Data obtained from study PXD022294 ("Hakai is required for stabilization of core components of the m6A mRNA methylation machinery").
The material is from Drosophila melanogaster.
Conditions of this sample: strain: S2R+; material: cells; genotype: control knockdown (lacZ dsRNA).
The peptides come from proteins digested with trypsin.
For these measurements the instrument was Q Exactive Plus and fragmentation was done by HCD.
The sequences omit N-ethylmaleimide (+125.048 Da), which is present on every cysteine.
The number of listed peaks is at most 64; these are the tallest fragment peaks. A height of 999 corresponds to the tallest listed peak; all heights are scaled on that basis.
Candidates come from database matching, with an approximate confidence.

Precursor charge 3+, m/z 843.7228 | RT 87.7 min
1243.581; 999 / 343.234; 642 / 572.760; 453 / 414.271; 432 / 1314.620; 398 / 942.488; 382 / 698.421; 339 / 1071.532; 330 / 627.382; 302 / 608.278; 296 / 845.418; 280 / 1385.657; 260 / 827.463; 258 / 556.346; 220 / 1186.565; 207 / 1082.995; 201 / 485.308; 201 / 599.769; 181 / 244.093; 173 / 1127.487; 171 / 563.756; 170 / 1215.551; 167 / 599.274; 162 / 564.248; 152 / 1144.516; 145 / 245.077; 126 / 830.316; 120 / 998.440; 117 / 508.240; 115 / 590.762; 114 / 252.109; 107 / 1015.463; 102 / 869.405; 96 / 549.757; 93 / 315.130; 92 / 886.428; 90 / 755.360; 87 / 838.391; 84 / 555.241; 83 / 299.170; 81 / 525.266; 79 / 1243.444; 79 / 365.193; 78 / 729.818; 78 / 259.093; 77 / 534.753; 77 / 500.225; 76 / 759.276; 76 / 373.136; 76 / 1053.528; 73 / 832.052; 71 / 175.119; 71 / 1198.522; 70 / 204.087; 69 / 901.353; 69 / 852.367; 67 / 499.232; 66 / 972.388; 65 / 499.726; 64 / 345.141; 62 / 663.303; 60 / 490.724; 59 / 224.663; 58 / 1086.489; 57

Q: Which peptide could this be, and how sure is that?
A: QGIKDETNEEAAGDEDEAAAAAPVK
Estimated confidence: confident

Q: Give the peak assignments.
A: {"1243.581": "y13+", "343.234": "y3+", "572.760": "b10++", "414.271": "y4+", "1314.620": "y14+", "942.488": "y10+", "698.421": "y8+", "1071.532": "y11+", "627.382": "y7+", "608.278": "b11++", "1385.657": "y15+", "827.463": "y9+", "556.346": "y6+", "1186.565": "y12+", "485.308": "y5+", "599.769": "b11-NH3++", "244.093": "int(NE)", "1127.487": "b10-NH3+", "563.756": "b10-H2O++", "1215.551": "b11+", "599.274": "b11-H2O++", "564.248": "b10-NH3++", "1144.516": "b10+", "245.077": "int(DE)", "998.440": "b9-NH3+", "508.240": "b9++", "1015.463": "b9+", "869.405": "b8-NH3+", "315.130": "int(AAGD)", "886.428": "b8+", "755.360": "b7-NH3+", "299.170": "b3+", "525.266": "b5-NH3+", "729.818": "b14++", "259.093": "int(EE)", "500.225": "b9-NH3++ iso1", "373.136": "int(NEE)", "1053.528": "y11-H2O+", "1198.522": "b11-NH3+", "499.232": "b9-H2O++", "499.726": "b9-NH3++", "345.141": "int(ETN)", "663.303": "b13-H2O++"}

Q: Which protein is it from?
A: RE14391p (Sec63, Q9VS57), residues 491 to 515.